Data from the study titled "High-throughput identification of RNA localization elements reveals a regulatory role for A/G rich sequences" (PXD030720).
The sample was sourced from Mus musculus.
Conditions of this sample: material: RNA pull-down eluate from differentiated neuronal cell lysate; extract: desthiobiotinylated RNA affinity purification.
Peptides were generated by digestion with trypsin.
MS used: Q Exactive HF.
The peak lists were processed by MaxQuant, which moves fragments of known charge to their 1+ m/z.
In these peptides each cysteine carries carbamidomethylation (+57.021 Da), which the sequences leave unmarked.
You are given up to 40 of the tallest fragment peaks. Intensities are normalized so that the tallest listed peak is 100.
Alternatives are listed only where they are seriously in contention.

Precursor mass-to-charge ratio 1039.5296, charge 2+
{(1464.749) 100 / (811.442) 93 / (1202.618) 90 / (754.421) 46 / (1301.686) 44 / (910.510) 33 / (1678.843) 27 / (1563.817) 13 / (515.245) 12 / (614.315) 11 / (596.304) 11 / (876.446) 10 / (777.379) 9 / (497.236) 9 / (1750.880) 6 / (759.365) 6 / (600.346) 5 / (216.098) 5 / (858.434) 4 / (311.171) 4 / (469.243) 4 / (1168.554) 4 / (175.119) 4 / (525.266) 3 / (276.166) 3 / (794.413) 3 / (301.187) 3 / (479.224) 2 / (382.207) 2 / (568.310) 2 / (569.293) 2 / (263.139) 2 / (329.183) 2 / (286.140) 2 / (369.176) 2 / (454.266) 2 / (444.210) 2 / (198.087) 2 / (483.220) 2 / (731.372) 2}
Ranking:
1. AGSLADVYVYEVGPGPGGITR [99%]
Formula: C93H144N24O30
Explained intensity: 95%
Bond coverage: 13 of 20
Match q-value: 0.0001
From protein: Dimethyladenosine transferase 1, mitochondrial (Tfb1m, Q8JZM0)
Protein positions: 51-71
Neutral mass: 2077.045 Da
Ions assigned: 175.119 (y1), 198.087 (b3-H2O), 216.098 (b3), 263.139 (internal-VY), 276.166 (y2), 286.140 (internal-ADV), 301.187 (a4), 311.171 (b4-H2O), 329.183 (b4), 382.207 (b5-H2O), 497.236 (b6-H2O), 515.245 (b6), 596.304 (b7-H2O), 600.346 (y6), 614.315 (b7), 754.421 (y8), 759.365 (b8-H2O), 777.379 (b8), 794.413 (y9-NH3), 811.442 (y9), 858.434 (b9-H2O), 876.446 (b9), 910.510 (y10), 1168.554 (b11), 1202.618 (y12), 1301.686 (y13), 1464.749 (y14), 1563.817 (y15), 1678.843 (y16)